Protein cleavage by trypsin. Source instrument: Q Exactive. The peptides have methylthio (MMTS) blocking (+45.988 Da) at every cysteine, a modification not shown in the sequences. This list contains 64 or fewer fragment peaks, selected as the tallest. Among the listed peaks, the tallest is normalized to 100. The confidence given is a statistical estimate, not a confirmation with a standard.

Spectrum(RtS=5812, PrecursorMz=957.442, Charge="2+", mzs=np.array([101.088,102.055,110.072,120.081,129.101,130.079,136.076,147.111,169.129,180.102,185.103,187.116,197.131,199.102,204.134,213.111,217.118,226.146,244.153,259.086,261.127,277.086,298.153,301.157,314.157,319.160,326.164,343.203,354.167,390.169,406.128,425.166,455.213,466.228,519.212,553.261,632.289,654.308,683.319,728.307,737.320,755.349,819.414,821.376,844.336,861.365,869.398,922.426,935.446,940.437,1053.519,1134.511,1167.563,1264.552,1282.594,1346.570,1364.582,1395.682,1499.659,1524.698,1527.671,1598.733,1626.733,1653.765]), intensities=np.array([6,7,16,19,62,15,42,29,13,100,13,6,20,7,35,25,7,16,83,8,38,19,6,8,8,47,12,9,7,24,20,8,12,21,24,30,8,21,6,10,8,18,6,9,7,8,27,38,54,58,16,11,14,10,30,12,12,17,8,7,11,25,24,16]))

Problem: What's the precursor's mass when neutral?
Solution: 1912.869 Da = 2 × (m/z − 1.00728).

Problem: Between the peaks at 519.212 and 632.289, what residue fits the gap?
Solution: That is a gap of 113.077, so it matches leucine or isoleucine (L/I) (residue mass 113.084).

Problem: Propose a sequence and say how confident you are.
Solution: LM[Oxidation]EELDNIANTTSFDGK, 99%

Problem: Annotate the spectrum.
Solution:
m/z 102.055: imm E
m/z 120.081: imm F
m/z 129.101: y1-H2O
m/z 147.111: y1
m/z 204.134: y2
m/z 261.127: b2
m/z 277.086: int M[Oxidation]E
m/z 319.160: y3
m/z 390.169: b3
m/z 406.128: int M[Oxidation]EE
m/z 455.213: b4-CH4SO
m/z 466.228: y4
m/z 519.212: b4
m/z 553.261: y5
m/z 632.289: b5
m/z 654.308: y6
m/z 683.319: b6-CH4SO
m/z 755.349: y7
m/z 844.336: b7-NH3
m/z 861.365: b7
m/z 869.398: y8
m/z 922.426: y9-H2O
m/z 940.437: y9
m/z 1053.519: y10
m/z 1167.563: y11
m/z 1282.594: y12
m/z 1395.682: y13
m/z 1653.765: y15

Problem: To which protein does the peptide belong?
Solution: Flagellin (flaA, A0A3G2CDZ3), residues 25 to 41.

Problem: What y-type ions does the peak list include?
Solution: y1, y2, y3, y4, y5, y6, y7, y8, y9, y10, y11, y12, y13 and y15.

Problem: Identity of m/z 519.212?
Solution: m/z 519.212 is due to b4, that is, the first 4 residues (LMEE), charge 1+.